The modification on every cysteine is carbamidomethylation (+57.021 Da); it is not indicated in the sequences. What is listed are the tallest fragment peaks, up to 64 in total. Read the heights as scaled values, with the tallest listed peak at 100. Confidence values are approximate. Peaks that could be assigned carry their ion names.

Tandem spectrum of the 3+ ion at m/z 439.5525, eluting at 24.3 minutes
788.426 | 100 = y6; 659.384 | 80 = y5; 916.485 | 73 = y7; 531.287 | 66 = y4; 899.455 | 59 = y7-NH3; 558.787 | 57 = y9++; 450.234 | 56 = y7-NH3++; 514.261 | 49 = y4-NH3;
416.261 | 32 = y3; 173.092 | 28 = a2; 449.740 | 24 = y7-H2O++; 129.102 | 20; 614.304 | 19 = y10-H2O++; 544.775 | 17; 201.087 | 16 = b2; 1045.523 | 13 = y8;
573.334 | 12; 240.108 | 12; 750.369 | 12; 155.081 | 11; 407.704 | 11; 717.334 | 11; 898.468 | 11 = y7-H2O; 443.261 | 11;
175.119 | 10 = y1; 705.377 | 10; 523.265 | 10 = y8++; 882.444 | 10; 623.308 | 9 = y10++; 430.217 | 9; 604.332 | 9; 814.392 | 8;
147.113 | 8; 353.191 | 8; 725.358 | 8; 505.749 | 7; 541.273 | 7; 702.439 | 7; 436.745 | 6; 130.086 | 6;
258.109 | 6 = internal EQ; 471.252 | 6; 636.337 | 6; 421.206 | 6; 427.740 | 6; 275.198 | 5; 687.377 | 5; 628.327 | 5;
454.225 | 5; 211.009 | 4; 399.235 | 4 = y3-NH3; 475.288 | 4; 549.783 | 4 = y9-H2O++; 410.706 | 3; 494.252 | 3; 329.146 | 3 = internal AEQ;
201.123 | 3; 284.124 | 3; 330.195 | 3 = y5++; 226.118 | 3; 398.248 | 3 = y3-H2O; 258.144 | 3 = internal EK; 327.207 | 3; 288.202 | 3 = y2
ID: AEAEQEKDQLR (99%)
Modified residues: none
Chemical formula: C53H89N17O22
Calculated monoisotopic mass: 1315.6368 Da
Precursor error: -0.9 ppm
Matched intensity: 72%
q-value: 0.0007
Organism: Homo sapiens
Measured neutral mass: 1315.636 Da

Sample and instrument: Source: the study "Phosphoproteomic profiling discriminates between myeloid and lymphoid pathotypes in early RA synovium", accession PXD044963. Sample species: Homo sapiens. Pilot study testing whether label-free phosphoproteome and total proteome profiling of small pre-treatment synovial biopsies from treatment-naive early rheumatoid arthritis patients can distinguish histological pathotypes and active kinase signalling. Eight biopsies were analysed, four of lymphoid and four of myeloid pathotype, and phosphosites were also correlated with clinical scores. Proteins were subjected to digestion with trypsin. Tandem mass spectra were obtained on Q Exactive.